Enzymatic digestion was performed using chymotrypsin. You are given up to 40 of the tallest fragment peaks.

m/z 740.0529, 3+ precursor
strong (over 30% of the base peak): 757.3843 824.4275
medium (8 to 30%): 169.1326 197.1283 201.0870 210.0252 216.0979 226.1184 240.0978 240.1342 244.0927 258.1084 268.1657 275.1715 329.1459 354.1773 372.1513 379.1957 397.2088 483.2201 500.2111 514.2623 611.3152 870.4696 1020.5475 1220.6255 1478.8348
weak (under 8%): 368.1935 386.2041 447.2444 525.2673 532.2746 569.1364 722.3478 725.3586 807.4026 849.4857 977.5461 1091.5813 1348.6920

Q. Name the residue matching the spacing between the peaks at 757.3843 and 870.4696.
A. The gap comes to 113.0853. The residue that fits is leucine or isoleucine (L/I), residue mass 113.0841.

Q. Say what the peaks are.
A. y2 at 275.1715 | y4 at 532.2746 | y6 at 757.3843 | y6(2+) at 379.1957 | y7 at 870.4696 | b2 at 244.0927 | b3 at 372.1513 | b4 at 500.2111 | b6 at 725.3586 | b7 at 824.4275 | b9 at 1020.5475 | b10 at 1091.5813 | b11 at 1220.6255 | b12 at 1348.6920 | y3-18 at 386.2041 | y4-18 at 514.2623 | b6-18(2+) at 354.1773 | b7-17 at 807.4026 | a2 at 216.0979 | internal PV-28 at 169.1326 | internal PV at 197.1283 | internal AE at 201.0870 | internal PQ at 226.1184 | internal EQ-18 at 240.0978 | internal EQ at 258.1084 | internal PVA at 268.1657 | internal AEQ at 329.1459 | internal PVAE at 397.2088 | internal PQQE at 483.2201 | internal PVAEQ at 525.2673 | internal PQQEK at 611.3152

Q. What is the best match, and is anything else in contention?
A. NEQQKPVPVAEQIPQQEKQ, probability 99%